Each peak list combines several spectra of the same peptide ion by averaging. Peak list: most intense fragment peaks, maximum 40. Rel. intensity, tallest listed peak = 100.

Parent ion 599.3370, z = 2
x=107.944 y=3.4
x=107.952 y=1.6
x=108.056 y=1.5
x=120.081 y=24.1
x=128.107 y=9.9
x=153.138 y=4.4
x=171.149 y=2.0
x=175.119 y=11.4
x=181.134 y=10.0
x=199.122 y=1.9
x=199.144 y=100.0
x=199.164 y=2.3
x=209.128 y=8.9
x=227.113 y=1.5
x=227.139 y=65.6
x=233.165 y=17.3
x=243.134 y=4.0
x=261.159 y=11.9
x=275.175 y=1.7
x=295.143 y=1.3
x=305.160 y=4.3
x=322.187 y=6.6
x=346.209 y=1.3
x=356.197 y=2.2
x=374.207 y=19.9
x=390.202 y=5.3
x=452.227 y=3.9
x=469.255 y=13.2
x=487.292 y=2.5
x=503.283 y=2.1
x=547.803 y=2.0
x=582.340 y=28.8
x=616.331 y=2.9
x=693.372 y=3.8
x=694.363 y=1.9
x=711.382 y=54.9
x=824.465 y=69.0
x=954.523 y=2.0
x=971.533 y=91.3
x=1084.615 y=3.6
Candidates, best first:
  [+42.0106]-ALFLELFFR (99%)
Formula: C61H88N12O13; Explained intensity: 92%; Bond coverage: 8 of 8
Assigned peaks:
120.081 imm. F
175.119 y1
199.144 a2
209.128 b2-H2O
227.139 b2
233.165 int LF-CO
243.134 int LE
261.159 int LF
295.143 int FF
305.160 y2-NH3
322.187 y2
346.209 a3
356.197 y5 2+
374.207 b3
390.202 int FLE
452.227 y3-NH3
469.255 y3
487.292 b4
503.283 int LFLE
582.340 y4
616.331 b5
693.372 y5-H2O
711.382 y5
824.465 y6
971.533 y7
1084.615 y8

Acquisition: Organism of origin: Escherichia coli. The experiment used HCD for fragmentation.